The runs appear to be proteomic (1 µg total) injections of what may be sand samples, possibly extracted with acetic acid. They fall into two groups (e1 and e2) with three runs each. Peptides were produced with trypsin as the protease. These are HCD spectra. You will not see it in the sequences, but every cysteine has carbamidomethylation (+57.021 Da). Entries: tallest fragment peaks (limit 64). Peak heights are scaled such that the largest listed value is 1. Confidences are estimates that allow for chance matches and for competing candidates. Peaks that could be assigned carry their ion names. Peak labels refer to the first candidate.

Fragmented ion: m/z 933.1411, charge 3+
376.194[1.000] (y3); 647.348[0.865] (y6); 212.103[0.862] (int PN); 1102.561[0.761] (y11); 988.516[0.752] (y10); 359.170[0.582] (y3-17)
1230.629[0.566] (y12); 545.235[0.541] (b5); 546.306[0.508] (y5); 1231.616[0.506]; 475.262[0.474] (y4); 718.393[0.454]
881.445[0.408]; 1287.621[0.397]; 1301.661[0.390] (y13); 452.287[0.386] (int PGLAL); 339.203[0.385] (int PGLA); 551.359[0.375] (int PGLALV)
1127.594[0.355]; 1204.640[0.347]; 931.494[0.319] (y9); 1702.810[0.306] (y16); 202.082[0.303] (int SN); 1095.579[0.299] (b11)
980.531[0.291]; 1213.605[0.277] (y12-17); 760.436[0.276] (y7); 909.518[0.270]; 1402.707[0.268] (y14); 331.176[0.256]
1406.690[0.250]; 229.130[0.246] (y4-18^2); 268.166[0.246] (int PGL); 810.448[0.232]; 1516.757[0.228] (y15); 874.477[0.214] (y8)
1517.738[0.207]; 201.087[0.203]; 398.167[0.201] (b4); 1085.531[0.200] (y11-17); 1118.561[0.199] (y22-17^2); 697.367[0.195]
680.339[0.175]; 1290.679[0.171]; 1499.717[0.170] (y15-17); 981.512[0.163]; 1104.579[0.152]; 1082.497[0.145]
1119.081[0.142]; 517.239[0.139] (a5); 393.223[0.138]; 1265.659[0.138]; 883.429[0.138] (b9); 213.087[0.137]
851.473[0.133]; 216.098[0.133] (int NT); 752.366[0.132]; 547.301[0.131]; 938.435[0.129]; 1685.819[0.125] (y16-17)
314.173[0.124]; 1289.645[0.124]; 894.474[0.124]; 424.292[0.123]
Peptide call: DAPNFPGLALVWNTAQNGGNLTAVSNR
Posterior probability: 0.99
PTMs: none
Molecular formula: C122H189N37O39
Mass error: +2.5 ppm
Bond coverage: 17 of 26
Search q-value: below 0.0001
Precursor neutral mass: 2796.401 Da
Order not shown by the fragments: D1-N4, P6-A9, L10-V11, S25-R27